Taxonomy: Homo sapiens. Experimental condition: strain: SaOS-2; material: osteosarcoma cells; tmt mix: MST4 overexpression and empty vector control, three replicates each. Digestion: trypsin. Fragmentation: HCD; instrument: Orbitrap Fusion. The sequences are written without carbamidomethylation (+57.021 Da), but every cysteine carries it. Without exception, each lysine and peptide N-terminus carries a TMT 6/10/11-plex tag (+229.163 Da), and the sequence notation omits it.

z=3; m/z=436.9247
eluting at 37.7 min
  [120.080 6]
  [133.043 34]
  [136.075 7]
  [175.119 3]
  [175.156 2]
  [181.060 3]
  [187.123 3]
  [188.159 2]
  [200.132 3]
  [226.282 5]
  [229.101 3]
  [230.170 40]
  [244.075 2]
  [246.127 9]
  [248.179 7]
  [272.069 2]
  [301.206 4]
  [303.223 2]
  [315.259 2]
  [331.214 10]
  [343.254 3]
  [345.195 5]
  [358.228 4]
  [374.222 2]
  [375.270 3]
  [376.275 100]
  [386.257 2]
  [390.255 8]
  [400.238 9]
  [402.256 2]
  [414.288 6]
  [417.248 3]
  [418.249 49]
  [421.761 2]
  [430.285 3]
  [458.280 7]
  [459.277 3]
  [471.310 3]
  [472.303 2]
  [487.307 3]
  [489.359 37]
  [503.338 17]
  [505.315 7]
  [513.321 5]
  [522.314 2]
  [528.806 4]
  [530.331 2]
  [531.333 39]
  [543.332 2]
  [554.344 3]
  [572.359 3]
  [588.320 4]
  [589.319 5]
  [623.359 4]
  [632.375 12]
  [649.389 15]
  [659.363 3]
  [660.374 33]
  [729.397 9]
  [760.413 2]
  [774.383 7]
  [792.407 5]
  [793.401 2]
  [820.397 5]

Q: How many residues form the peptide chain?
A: Length: 7 residues.

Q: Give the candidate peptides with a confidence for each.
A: TSLECLK
Assignment confidence: almost certain, 99%
Alternative assignments: none in contention

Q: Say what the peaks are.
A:
immonium C(cam) 133.04
tag ion 230.17
a1 303.22
b1 331.21
y1 376.28
a2 390.26
b2-H2O 400.24
b2 418.25
y2 489.36
a3 503.34
b3-H2O 513.32
b3 531.33
a4 632.38
y3 649.39
b4 660.37
y4-H2O 760.41
a5 792.41
b5 820.40

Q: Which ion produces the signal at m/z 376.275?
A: m/z: 376.275 | Ion: y1 | Description: the last residue (K), charge 1+